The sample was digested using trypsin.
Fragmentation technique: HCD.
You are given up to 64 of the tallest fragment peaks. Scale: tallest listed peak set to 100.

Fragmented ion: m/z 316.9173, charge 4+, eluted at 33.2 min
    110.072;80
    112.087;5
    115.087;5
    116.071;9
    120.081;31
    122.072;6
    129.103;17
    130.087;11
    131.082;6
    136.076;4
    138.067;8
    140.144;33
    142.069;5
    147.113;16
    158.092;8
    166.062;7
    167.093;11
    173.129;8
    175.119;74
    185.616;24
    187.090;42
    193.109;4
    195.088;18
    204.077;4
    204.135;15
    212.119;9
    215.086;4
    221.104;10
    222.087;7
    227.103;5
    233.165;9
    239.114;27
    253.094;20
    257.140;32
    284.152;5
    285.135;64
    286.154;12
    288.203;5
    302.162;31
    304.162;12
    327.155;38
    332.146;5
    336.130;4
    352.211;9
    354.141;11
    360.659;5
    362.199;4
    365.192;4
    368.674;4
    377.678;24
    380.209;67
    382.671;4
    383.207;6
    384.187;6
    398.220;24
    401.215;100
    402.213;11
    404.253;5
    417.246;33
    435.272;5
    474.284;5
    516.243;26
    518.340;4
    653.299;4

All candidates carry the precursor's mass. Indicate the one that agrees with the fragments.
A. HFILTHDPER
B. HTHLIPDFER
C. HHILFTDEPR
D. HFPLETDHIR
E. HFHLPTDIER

A, which is HFILTHDPER.

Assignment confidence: 0.99
Fragment matches: 110.072 imm. H; 112.087 imm. R-NH3; 120.081 imm. F; 158.092 y1-NH3; 175.119 y1; 221.104 int. TH-H2O; 227.103 int. PE; 239.114 int. TH; 253.094 int. HD; 257.140 a2; 285.135 b2; 286.154 y2-H2O; 304.162 y2; 327.155 y5²⁺; 336.130 int. THD-H2O; 354.141 int. THD; 368.674 y6-H2O²⁺; 377.678 y6²⁺; 380.209 b3-H2O; 383.207 y3-H2O; 384.187 y3-NH3; 398.220 b3; 401.215 y3; 516.243 y4; 653.299 y5